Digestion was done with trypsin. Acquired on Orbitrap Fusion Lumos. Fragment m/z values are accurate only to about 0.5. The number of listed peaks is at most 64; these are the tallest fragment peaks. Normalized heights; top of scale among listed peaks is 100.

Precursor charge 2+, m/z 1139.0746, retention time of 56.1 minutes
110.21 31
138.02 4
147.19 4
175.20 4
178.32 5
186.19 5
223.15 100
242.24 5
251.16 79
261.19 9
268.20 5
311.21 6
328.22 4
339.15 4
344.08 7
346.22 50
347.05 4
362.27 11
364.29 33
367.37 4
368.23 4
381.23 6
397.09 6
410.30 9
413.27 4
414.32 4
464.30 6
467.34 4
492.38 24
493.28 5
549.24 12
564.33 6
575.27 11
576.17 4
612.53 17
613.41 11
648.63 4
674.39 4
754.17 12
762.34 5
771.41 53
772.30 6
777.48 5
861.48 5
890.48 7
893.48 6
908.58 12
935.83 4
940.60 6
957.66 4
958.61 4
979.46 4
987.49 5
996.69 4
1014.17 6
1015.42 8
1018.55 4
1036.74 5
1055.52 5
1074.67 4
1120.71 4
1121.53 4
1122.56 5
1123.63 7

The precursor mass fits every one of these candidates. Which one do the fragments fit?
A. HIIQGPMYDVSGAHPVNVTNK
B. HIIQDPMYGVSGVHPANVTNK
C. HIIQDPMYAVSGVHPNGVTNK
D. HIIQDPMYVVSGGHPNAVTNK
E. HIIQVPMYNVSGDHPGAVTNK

A
Matches (b and y ions) = 22 for A, 16 for B, 11 for C, 11 for D and 12 for E.

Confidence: almost certain, 99%
Annotated peaks: a(2) 223.15; b(2) 251.16; y(7) 771.41; b(3)-18 346.22; b(3) 364.29; b(4) 492.38; y(8) 908.58; b(14)(2+) 754.17; b(5) 549.24; y(3) 362.27; y(5) 575.27; y(2) 261.19; y(8)-18 890.48; y(11) 1123.63; y(17)(2+) 893.48; b(8) 940.60; y(7) isotope 772.30; y(19)(2+) 1014.17; a(4) 464.30; b(4) isotope 493.28; b(9) 1055.52; b(7) 777.48; y(10) 1036.74; y(9) 979.46; y(1) 147.19; y(10)-18 1018.55; y(5) isotope 576.17; y(18)(2+) 957.66; y(6) 674.39